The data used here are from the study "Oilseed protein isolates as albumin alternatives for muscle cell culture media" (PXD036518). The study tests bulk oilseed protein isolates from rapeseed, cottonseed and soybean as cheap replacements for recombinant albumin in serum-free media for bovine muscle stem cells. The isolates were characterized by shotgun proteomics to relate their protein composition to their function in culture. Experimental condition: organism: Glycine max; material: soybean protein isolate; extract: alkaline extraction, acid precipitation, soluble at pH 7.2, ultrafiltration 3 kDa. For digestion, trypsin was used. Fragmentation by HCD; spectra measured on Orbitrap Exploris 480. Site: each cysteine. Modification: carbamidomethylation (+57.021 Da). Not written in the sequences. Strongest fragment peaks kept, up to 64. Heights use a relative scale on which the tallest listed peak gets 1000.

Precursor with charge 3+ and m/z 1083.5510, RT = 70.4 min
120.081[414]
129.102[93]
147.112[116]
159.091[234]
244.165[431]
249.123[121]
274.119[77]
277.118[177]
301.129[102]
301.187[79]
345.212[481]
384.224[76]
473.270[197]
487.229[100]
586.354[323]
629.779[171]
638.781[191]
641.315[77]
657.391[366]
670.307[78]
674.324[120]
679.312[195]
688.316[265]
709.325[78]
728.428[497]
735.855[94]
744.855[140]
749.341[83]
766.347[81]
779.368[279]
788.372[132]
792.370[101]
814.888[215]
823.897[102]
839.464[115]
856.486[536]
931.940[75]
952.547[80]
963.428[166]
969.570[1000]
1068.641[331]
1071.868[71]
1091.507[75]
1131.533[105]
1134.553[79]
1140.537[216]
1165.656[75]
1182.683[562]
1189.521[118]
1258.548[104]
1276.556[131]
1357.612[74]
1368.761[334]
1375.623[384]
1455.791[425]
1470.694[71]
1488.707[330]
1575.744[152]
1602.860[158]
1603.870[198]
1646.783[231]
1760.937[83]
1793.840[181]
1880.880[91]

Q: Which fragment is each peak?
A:
| m/z | ion |
|---|---|
| 120.081 | imm F |
| 129.102 | y1-H2O+ |
| 147.112 | y1+ |
| 159.091 | imm W |
| 244.165 | y2+ |
| 249.123 | a2+ |
| 274.119 | internal SW |
| 277.118 | b2+ |
| 301.129 | internal WN |
| 345.212 | y3+ |
| 384.224 | internal LQAA |
| 473.270 | y4+ |
| 487.229 | internal SWNV |
| 586.354 | y5+ |
| 629.779 | b12-H2O++ |
| 638.781 | b12++ |
| 657.391 | y6+ |
| 679.312 | b13-H2O++ |
| 688.316 | b13++ |
| 728.428 | y7+ |
| 735.855 | b14-H2O++ |
| 744.855 | b14++ |
| 779.368 | b15-H2O++ |
| 788.372 | b15++ |
| 814.888 | b16-H2O++ |
| 823.897 | b16++ |
| 839.464 | y8-NH3+ |
| 856.486 | y8+ |
| 931.940 | b18-H2O++ |
| 952.547 | y9-NH3+ |
| 963.428 | b9+ |
| 969.570 | y9+ |
| 1068.641 | y10+ |
| 1131.533 | b21-H2O++ |
| 1140.537 | b21++ |
| 1165.656 | y11-NH3+ |
| 1182.683 | y11+ |
| 1189.521 | b11+ |
| 1258.548 | b12-H2O+ |
| 1276.556 | b12+ |
| 1357.612 | b13-H2O+ |
| 1368.761 | y12+ |
| 1375.623 | b13+ |
| 1455.791 | y13+ |
| 1470.694 | b14-H2O+ |
| 1488.707 | b14+ |
| 1575.744 | b15+ |
| 1602.860 | y14+ |
| 1603.870 | y14+ isotope |
| 1646.783 | b16+ |
| 1760.937 | y16+ |
| 1793.840 | b17+ |
| 1880.880 | b18+ |

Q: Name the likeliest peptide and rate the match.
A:
1. EFFGPGGRDPESVLSAFSWNVLQAALQTPK, probability 0.99

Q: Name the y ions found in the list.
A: y1, y2, y3, y4, y5, y6, y7, y8, y9, y10, y11, y12, y13, y14 and y16.

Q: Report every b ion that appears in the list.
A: b2, b9, b11, b12, b13, b14, b15, b16, b17, b18 and b21.

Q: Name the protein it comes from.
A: Cupin type-1 domain-containing protein (GLYMA_02G145700, I1JF86, Glycine max), residues 242 to 271; the same sequence is also encoded elsewhere (other genes: 4).